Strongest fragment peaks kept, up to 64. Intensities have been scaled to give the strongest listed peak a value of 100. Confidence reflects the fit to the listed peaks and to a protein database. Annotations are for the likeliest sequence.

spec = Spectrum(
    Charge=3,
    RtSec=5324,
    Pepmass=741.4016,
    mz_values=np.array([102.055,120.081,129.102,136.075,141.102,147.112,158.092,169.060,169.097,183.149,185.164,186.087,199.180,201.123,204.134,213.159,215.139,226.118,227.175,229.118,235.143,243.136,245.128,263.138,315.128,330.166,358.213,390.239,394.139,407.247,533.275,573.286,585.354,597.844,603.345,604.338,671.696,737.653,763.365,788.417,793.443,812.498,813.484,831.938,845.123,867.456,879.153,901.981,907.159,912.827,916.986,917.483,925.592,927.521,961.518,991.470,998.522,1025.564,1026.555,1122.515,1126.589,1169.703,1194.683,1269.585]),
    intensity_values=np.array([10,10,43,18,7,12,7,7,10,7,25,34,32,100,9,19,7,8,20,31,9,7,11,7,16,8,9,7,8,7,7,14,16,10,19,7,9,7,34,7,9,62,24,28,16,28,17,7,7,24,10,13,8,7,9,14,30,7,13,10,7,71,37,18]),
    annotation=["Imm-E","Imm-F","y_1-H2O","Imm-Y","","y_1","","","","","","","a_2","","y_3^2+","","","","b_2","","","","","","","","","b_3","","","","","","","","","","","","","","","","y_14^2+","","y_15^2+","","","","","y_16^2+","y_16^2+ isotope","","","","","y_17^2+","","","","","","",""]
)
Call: LLYVAPESLTKEENVEFLK, probability 90%
Modifications: none
Calculated monoisotopic mass: 2221.1882 Da
Mass error: -2.4 ppm
Share of listed intensity explained: 24%
Backbone bonds with an ion: 6 of 18
Order taken from the database: P6-E16, F17-L18
Looks chimeric with: DLTGSITNIKGDEIANKPVANPLSALQGK (4+), giving b_2 229.118, b_3 330.166, y_6 603.345, y_8 813.484, y_9 927.521, y_12 1194.683

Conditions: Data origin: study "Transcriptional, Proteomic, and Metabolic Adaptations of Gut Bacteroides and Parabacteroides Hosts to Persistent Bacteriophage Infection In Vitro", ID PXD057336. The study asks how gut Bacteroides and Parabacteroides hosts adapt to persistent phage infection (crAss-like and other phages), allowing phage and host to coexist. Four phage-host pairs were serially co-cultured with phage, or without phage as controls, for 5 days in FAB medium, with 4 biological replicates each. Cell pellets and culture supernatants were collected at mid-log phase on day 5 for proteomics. Digestion protease: trypsin. MS2 spectra: HCD, acquired on Orbitrap Exploris 480.